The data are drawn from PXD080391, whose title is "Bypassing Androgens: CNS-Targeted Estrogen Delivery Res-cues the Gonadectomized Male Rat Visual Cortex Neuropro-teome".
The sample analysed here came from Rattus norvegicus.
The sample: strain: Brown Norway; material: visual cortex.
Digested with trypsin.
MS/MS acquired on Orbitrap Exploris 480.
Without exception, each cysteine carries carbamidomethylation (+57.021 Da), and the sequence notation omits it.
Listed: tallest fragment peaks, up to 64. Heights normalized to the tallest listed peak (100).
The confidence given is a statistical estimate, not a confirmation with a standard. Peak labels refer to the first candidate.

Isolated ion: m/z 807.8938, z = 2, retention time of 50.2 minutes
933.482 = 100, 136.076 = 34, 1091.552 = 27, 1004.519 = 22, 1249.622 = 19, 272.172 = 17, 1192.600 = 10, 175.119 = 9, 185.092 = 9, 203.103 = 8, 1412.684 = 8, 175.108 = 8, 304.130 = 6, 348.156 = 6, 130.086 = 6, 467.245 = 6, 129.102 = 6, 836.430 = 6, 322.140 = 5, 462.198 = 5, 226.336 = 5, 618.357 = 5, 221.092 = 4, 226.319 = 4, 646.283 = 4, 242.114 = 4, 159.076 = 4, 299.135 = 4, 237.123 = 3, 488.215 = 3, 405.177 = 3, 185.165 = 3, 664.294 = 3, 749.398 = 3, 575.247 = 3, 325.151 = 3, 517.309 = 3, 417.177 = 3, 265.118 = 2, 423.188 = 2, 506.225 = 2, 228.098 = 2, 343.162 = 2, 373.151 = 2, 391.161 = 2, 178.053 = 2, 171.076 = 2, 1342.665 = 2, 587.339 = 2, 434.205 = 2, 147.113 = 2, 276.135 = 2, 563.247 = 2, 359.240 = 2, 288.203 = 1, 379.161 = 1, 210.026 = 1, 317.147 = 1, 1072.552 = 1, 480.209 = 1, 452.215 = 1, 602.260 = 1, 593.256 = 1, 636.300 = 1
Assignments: 136.076 = imm(Y); 159.076 = int. GT; 175.108 = a2; 175.119 = y1; 185.092 = b2-H2O; 203.103 = b2; 221.092 = int. YG; 237.123 = int. TY-CO; 265.118 = int. TY; 288.203 = y2; 304.130 = int. TYG-H2O; 317.147 = int. GTSA; 322.140 = int. TYG; 343.162 = int. SAPS; 348.156 = b3-H2O; 359.240 = y3; 405.177 = b4-H2O; 417.177 = int. PSMT; 423.188 = b4; 467.245 = y9 2+; 506.225 = b5-H2O; 517.309 = y5; 575.247 = int. PSMTSA; 593.256 = b6-H2O; 618.357 = y6; 664.294 = b7-H2O; 749.398 = y7; 836.430 = y8; 933.482 = y9; 1004.519 = y10; 1091.552 = y11; 1192.600 = y12; 1249.622 = y13; 1412.684 = y14
Best candidate: TTYGTSAPSMTSAALR [0.99]
Calculated monoisotopic mass: 1613.7719 Da | Precursor mass error: +0.7 ppm | Intensity explained: 79% | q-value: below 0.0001 | Protein: Aflatoxin B1 aldehyde reductase member 2 (Akr7a2, Q8CG45) | Location: 290-305 | Neutral mass: 1613.773 Da | Order not shown by the fragments: S12-A13